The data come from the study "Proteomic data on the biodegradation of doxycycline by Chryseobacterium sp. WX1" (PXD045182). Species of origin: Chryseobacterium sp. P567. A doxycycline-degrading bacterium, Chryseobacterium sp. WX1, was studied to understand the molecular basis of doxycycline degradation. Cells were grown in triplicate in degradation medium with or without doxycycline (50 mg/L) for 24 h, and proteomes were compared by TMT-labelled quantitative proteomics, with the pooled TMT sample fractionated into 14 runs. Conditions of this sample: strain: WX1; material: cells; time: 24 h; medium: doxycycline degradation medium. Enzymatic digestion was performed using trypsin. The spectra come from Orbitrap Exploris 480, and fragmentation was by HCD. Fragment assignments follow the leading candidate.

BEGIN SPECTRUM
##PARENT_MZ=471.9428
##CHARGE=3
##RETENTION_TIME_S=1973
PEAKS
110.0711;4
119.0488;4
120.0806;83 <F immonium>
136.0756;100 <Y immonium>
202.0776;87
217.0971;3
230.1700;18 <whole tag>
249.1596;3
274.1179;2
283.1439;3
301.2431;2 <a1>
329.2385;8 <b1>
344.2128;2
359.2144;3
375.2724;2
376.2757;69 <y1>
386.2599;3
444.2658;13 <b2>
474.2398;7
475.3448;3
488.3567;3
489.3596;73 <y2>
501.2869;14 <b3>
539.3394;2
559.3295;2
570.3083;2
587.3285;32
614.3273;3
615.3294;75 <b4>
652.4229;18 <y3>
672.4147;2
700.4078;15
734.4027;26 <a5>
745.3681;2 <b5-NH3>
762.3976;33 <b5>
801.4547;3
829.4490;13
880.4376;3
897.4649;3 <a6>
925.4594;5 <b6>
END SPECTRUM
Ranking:
1. (tmt)-VDGNFYLK(tmt) (99%)
Modified residues: a TMT 6/10/11-plex tag on the N-terminus and a TMT 6/10/11-plex tag on K8; Chemical formula: C61[13C]8H106N12[15N]2O17; Theoretical neutral mass: 1412.8069 Da; Precursor mass error: -0.3 ppm; Bond coverage: 7 of 7; Stretches of unproven order: none